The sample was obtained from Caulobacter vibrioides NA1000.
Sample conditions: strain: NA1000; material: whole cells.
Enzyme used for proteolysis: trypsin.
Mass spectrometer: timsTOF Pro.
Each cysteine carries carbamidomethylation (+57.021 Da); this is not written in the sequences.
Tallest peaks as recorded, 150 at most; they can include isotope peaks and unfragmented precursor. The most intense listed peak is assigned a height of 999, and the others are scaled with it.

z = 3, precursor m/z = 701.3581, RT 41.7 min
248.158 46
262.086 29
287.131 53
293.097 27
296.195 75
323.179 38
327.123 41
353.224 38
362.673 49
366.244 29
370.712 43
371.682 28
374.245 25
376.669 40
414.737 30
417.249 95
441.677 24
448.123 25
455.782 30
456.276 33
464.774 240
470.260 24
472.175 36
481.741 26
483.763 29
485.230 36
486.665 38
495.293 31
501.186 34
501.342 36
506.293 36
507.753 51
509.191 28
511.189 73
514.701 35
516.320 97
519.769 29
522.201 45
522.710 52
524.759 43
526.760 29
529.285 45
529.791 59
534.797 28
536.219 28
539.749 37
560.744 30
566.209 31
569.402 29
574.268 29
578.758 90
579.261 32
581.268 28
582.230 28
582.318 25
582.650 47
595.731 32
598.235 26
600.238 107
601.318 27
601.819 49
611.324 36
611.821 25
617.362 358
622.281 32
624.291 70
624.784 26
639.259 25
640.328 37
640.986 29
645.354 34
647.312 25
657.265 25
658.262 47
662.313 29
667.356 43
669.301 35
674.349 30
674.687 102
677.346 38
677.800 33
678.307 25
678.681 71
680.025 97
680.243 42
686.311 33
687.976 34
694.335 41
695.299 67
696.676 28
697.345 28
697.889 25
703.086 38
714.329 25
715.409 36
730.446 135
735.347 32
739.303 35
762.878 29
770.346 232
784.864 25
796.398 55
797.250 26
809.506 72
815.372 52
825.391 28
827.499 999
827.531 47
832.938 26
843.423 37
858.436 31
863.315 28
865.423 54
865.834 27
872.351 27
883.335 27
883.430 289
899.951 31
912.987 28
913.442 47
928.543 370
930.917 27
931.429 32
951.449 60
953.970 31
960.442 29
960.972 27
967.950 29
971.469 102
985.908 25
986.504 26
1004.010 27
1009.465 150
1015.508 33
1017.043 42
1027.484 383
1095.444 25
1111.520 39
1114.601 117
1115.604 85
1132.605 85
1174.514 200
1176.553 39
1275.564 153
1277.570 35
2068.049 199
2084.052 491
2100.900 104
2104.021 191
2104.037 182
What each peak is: 417.25: y3; 516.32: y4; 617.36: y5; 730.45: y6; 827.50: y7; 928.54: y8; 464.77: y8++; 1132.61: y10; 600.24: b5; 657.27: b6; 770.35: b7; 883.43: b8; 1027.48: b10; 1174.51: b11; 1275.56: b12; 843.42: b16++; 899.95: b17++; 287.13: y2-NH3; 529.29: y9-H2O++; 1114.60: y10-H2O; 601.32: y11-H2O++; 511.19: b4-H2O; 582.23: b5-H2O; 639.26: b6-H2O; 376.67: b7-H2O++; 865.42: b8-H2O; 1009.47: b10-H2O; 578.76: b11-H2O++; 677.80: b13-H2O++; 784.86: b15-H2O++; 680.03: precursor-CH4SO+++; 529.79: y9-H2O++ 13C; 579.26: b11-H2O++ 13C; 678.31: b13-H2O++ 13C; 1115.60: y10-H2O 13C
Best hit: EFHDAGLLSGM[Oxidation]TPLTVLER - 0.99
Modifications: oxidation on M11; Mass error: +0.5 ppm; Backbone bonds with an ion: 13 of 18; Neutral mass: 2101.052 Da; Order taken from the database: E1-A5, E18-R19